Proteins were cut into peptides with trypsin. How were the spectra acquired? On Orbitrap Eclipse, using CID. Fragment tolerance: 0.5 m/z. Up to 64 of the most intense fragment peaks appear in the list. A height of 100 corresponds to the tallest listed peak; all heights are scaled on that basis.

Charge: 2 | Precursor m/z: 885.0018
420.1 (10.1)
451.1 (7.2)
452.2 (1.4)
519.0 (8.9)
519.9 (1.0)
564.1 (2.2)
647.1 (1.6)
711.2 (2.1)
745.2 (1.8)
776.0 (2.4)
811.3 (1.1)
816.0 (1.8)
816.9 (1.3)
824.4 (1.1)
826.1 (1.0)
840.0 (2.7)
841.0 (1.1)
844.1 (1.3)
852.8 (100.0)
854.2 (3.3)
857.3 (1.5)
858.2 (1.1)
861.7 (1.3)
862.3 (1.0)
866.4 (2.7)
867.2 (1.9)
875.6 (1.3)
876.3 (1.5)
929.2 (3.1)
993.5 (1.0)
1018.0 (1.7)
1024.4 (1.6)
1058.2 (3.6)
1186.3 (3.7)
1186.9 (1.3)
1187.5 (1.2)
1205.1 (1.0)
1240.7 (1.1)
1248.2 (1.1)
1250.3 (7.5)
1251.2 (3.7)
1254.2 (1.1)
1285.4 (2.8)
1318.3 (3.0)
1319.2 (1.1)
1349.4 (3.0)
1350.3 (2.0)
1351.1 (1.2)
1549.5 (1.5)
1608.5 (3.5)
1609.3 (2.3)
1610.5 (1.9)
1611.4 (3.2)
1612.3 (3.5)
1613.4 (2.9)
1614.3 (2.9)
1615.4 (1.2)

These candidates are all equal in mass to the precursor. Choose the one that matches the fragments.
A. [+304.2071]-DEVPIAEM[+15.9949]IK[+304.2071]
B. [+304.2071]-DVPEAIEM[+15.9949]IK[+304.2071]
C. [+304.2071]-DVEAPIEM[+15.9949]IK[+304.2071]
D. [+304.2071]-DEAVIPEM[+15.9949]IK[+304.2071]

Answer B: [+304.2071]-DVPEAIEM[+15.9949]IK[+304.2071]. How many b and y ions match? 13 for A, 15 for B, 13 for C and 10 for D.

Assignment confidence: 0.99
Ion assignments: 420.1 is b(1), 451.1 is y(1), 452.2 is y(1) M+1, 519.0 is b(2), 519.9 is b(2) M+1, 564.1 is y(2), 711.2 is y(3), 840.0 is y(4), 841.0 is y(4) M+1, 929.2 is b(6), 1058.2 is b(7), 1250.3 is y(8), 1251.2 is y(8) M+1, 1318.3 is b(9), 1319.2 is b(9) M+1, 1349.4 is y(9), 1350.3 is y(9) M+1